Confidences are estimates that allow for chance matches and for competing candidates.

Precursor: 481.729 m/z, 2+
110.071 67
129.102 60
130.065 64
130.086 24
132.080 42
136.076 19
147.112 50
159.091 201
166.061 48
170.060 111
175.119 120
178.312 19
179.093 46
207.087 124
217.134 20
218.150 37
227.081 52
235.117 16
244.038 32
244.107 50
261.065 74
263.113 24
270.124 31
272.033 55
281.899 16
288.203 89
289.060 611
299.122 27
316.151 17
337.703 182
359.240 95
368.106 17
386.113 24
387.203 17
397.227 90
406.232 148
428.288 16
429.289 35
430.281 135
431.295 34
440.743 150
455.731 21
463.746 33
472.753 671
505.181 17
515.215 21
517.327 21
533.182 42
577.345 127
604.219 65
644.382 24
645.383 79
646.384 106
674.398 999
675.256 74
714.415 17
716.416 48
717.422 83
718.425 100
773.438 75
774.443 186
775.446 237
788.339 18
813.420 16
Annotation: 110.07 -> immonium H, 175.12 -> y1, 235.12 -> HP internal, 261.07 -> a2, 288.20 -> y2, 289.06 -> b2, 337.70 -> y6 2+, 359.24 -> y3, 368.11 -> b3-H2O, 386.11 -> b3, 387.20 -> PFAA internal, 406.23 -> y7 2+, 430.28 -> y4, 533.18 -> b4, 577.35 -> y5, 604.22 -> b5, 674.40 -> y6, 675.26 -> b6, 788.34 -> b7
Proposed sequence: C(+47.98)HPFAALR - 90%
PTMs: trioxidation on C1
Chemical formula: C41H63N13O12S
Calculated monoisotopic mass: 961.4440 Da
Backbone bonds with an ion: 7 of 7
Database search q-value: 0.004
Measured neutral mass: 961.443 Da
Residues whose order the peaks leave open: none

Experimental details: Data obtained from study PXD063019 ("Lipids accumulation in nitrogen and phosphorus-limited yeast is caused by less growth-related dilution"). Organisms in this study: Yarrowia lipolytica and Rhodotorula toruloides. Sample details: strain: IFO0880; material: cells; method: label-free data-dependent acquisition, Orbitrap Fusion Lumos. Protein cleavage by trypsin. Tandem mass spectra were obtained by HCD.